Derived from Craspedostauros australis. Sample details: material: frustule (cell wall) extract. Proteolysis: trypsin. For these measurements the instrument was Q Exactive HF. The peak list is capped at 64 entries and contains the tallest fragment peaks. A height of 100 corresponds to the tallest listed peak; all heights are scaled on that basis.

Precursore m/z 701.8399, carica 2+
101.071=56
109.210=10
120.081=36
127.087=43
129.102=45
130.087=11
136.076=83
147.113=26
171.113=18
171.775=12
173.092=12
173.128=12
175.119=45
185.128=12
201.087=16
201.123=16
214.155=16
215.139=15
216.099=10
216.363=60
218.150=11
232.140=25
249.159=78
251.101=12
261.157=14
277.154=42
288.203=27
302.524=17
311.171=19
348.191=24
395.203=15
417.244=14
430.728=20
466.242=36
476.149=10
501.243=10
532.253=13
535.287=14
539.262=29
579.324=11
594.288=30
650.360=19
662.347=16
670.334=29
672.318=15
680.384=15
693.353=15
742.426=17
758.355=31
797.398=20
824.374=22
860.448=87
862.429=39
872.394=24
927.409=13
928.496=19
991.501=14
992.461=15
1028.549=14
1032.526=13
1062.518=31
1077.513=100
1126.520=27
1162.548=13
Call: LYAEEM[+15.9949]ALAYGR
Certainty: 99%
Chemical formula: C62H95N15O20S | Theoretical neutral mass: 1401.6599 Da | Mass error: +3.8 ppm | Share of listed intensity explained: 28% | Species: Craspedostauros australis | Observed mass: 1401.665 Da
Ion assignments: 136.076 -> Imm-Y; 175.119 -> y_1; 232.140 -> y_2; 249.159 -> a_2; 277.154 -> b_2; 348.191 -> b_3; 395.203 -> y_3; 466.242 -> y_4; 579.324 -> y_5; 650.360 -> y_6; 797.398 -> y_7; 1062.518 -> y_10-CH4SO; 1126.520 -> y_10